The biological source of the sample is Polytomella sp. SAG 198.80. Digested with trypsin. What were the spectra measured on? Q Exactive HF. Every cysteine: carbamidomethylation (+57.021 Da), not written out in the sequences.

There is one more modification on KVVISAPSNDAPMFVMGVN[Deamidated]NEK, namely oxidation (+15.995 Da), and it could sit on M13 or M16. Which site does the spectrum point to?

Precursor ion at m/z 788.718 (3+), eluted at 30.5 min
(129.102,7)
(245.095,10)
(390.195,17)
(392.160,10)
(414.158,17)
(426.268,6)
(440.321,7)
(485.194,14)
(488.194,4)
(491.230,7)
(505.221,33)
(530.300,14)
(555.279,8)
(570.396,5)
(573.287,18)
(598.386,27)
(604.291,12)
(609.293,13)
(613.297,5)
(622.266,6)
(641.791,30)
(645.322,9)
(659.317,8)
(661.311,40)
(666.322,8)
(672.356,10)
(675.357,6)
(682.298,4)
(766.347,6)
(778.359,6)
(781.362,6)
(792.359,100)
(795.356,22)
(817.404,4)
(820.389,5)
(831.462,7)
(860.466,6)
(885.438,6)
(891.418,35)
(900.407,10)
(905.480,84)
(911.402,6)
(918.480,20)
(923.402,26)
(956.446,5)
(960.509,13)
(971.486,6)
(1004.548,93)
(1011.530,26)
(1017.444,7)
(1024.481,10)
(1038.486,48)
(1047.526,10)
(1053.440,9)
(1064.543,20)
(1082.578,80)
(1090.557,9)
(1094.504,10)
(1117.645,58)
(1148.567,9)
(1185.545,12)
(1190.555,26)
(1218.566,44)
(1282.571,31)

With the modification at M13, the peptide reads KVVISAPSNDAPM[Oxidation]FVMGVN[Deamidated]NEK. The site that agrees with y_7 at 792.359, y_8 at 891.418 and y_9 at 1038.486 is M13 and not M16.

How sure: 0.95
Fragment ions: 129.102 = y_1-H2O, 245.095 = int(PM[Oxidation]), 390.195 = y_3, 392.160 = int(PM[Oxidation]F), 414.158 = int(PSND), 440.321 = b_4, 485.194 = int(PSNDA), 488.194 = y_4-NH3, 491.230 = int(PM[Oxidation]FV), 505.221 = y_4, 570.396 = a_6, 598.386 = b_6, 604.291 = y_5, 622.266 = int(PM[Oxidation]FVM), 641.791 = y_11++, 661.311 = y_6, 792.359 = y_7, 891.418 = y_8, 1011.530 = b_10, 1038.486 = y_9, 1082.578 = b_11, 1282.571 = y_11